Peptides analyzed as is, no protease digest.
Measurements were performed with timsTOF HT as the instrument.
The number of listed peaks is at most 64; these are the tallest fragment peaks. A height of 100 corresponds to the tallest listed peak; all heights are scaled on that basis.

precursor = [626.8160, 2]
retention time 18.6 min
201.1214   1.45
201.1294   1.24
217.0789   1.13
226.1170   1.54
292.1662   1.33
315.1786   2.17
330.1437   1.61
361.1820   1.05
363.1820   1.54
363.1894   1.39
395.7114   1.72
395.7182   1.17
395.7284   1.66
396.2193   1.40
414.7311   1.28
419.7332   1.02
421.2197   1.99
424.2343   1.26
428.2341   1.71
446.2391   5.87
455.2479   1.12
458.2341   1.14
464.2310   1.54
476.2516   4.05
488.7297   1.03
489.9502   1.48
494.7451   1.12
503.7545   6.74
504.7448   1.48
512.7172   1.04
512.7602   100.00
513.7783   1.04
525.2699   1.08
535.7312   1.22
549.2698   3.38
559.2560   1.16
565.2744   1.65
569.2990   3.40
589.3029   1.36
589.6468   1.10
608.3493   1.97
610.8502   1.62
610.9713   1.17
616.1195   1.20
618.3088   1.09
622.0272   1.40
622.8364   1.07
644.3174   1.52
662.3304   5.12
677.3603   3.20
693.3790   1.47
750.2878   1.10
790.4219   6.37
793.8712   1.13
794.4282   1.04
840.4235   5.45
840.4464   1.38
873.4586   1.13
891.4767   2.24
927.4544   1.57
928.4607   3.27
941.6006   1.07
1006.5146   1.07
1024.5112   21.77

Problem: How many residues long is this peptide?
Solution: Peptide length = 10 residues.

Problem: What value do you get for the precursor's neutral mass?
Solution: The m/z less the proton mass (1.00728), all multiplied by 2, is 1251.617 Da.

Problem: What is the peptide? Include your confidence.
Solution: DIPSYKWKTD
Probability correct: 99%

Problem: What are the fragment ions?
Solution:
- 201.1214: a2
- 217.0789: y2-H2O
- 292.1662: YK internal
- 315.1786: KW internal
- 363.1894: y3
- 464.2310: y7 2+
- 476.2516: PSYK internal
- 503.7545: y8-H2O 2+
- 512.7602: y8 2+
- 549.2698: y4
- 565.2744: SYKW internal
- 569.2990: y9 2+
- 662.3304: PSYKW internal
- 677.3603: y5
- 790.4219: PSYKWK internal
- 840.4235: y6
- 927.4544: y7
- 1024.5112: y8

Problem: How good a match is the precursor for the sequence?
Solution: Theoretical m/z 626.8141; mass error +3.1 ppm.

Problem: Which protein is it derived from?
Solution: CUB and zona pellucida-like domain-containing protein 1 (Cuzd1, P70412), residues 523 to 532.

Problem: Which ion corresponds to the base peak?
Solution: The peak at m/z 512.7602 is y8 2+: the last 8 residues (PSYKWKTD), charge 2+.

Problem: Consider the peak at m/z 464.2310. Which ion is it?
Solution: Peak m/z 464.2310 -> y7 2+: the last 7 residues (SYKWKTD), charge 2+.